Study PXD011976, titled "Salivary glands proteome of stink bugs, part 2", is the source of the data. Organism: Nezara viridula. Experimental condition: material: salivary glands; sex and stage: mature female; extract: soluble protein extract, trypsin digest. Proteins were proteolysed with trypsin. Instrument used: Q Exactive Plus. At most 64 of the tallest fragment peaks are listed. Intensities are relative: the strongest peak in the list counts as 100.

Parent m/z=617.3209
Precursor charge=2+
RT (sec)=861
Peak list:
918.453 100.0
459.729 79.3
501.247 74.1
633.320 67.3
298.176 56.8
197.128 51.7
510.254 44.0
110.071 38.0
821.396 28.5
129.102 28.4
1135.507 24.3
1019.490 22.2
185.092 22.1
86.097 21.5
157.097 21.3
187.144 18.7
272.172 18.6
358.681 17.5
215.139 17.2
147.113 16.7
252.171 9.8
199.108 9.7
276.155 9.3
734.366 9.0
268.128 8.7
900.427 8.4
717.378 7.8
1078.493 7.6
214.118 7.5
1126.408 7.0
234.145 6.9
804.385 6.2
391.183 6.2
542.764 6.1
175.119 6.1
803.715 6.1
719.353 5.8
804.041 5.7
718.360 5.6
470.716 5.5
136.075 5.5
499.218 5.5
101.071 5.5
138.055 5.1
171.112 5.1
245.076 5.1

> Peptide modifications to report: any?
No modification to report.

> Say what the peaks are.
- 147.113: y1 +K
- 234.145: y2 +S
- 633.320: y6
- 734.366: y7 +T
- 821.396: y8 +S
- 918.453: y9 +P
- 459.729: y9 2+
- 510.254: y10 2+ +T
- 215.139: b2 +LT
- 129.102: y1-H2O
- 358.681: y7-H2O 2+
- 501.247: y10-H2O 2+
- 197.128: b2-H2O
- 298.176: b3-H2O
- 187.144: a2
- 157.097: int PS-CO
- 171.112: int TP-CO
- 185.092: int PS
- 199.108: int TP
- 86.097: immonium L/I

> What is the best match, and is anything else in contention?
LTTPSTPSNTSK (99%)

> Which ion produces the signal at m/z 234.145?
The peak at m/z 234.145 is assigned to y2, which represents the last 2 residues (SK), charge 1+.

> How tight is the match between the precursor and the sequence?
Theoretical m/z 617.3197; mass error +1.9 ppm.